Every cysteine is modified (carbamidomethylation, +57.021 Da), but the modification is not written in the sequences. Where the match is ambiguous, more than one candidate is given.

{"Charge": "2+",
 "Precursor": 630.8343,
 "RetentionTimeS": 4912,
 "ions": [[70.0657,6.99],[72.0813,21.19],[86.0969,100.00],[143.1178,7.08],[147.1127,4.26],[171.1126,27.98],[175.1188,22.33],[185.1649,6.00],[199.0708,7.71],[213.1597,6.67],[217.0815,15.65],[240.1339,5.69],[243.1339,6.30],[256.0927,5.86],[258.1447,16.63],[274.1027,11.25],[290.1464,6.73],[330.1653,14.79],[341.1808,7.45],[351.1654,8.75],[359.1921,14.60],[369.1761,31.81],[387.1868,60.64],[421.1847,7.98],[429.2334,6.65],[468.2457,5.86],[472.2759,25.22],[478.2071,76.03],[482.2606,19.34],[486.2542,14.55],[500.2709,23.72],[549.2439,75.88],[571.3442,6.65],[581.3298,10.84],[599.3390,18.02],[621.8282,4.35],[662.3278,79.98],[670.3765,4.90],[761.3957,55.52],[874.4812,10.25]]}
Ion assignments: 175.1188 -> y1+; 290.1464 -> y2+; 421.1847 -> y3+; 478.2071 -> y4+; 549.2439 -> y5+; 662.3278 -> y6+; 761.3957 -> y7+; 874.4812 -> y8+; 171.1126 -> b2+; 258.1447 -> b3+; 387.1868 -> b4+; 500.2709 -> b5+; 599.3390 -> b6+; 429.2334 -> y8-NH3++; 240.1339 -> b3-H2O+; 369.1761 -> b4-H2O+; 482.2606 -> b5-H2O+; 581.3298 -> b6-H2O+; 143.1178 -> a2+; 359.1921 -> a4+; 472.2759 -> a5+; 571.3442 -> a6+; 621.8282 -> prec-H2O++; 185.1649 -> int(IV-CO); 199.0708 -> int(SE-H2O); 213.1597 -> int(IV); 217.0815 -> int(SE); 243.1339 -> int(EI); 256.0927 -> int(GSE-H2O); 274.1027 -> int(GSE); 330.1653 -> int(SEI); 72.0813 -> imm V; 86.0969 -> imm L/I
Plausible peptides:
  LGSEIVLAGMDR | 99%
Calculated mass: 1259.6544 Da | Mass error: -0.3 ppm | Bonds covered: 10 of 11 | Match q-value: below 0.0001 | Protein: Pre-mRNA-processing factor 19 (CNAG_01733, J9W1J2) | Location: 488-499 | Organism: Cryptococcus neoformans

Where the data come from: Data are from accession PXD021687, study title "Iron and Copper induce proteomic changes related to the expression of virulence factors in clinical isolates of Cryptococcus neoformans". The sample was prepared from Cryptococcus neoformans VNI. Experimental condition: strain: clinical isolate 2807 (VNI); material: cytoplasmic protein extract of yeast cells; medium: minimal medium. Cleaved with trypsin. Instrument of acquisition: Q Exactive HF.